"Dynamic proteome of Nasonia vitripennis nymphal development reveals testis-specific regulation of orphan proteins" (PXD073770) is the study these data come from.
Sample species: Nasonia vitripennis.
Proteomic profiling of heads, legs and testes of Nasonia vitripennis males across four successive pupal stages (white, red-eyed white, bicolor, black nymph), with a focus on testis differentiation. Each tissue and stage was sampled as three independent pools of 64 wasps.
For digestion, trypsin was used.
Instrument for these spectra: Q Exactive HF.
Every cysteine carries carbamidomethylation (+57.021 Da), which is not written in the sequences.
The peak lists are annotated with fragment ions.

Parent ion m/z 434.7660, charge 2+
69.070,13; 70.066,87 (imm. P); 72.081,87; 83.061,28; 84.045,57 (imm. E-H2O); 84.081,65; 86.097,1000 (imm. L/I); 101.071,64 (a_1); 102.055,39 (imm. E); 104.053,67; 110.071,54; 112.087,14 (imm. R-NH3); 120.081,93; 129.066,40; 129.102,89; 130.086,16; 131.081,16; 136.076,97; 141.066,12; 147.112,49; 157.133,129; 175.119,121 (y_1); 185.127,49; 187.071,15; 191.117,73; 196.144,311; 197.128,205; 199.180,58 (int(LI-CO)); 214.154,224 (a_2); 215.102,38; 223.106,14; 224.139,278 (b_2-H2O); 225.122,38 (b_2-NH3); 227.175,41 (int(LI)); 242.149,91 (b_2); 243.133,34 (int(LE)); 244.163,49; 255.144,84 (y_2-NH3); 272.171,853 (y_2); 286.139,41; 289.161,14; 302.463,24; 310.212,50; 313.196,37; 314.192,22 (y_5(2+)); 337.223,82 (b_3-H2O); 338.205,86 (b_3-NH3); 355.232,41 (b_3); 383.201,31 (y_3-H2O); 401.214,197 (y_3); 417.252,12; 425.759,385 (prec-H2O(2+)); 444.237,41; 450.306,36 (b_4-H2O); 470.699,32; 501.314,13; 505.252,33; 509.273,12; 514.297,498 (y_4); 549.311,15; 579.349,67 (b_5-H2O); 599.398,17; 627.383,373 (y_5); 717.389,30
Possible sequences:
  QLILEPR (confident, 98%)
Elemental formula: C39H69N11O11
Intensity explained: 71%
Stretches of unproven order: Q1-L2